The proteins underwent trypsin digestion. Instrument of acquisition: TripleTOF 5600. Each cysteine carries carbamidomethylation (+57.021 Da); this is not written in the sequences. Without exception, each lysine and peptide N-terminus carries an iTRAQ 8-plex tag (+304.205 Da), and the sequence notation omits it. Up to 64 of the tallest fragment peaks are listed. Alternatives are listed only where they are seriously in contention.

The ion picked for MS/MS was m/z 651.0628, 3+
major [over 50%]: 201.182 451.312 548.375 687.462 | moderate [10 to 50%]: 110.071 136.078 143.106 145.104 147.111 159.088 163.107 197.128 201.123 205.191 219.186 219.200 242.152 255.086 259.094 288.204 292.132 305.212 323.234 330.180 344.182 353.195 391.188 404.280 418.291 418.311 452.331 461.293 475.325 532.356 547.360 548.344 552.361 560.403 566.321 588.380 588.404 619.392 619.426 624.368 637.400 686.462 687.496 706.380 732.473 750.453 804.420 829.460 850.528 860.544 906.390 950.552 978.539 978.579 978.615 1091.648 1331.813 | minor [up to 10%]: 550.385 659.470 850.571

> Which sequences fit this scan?
IGLVYQIQIAPK - 99%

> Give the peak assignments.
  451.31 y1
  548.38 y2
  619.39 y3
  732.47 y4
  860.54 y5
  418.29 b1
  475.33 b2
  588.40 b3
  687.46 b4
  850.53 b5
  978.58 b6
  1091.65 b7
  624.37 y8-NH3++
  560.40 a3
  659.47 a4
  136.08 immonium Y
  305.21 cleaved tag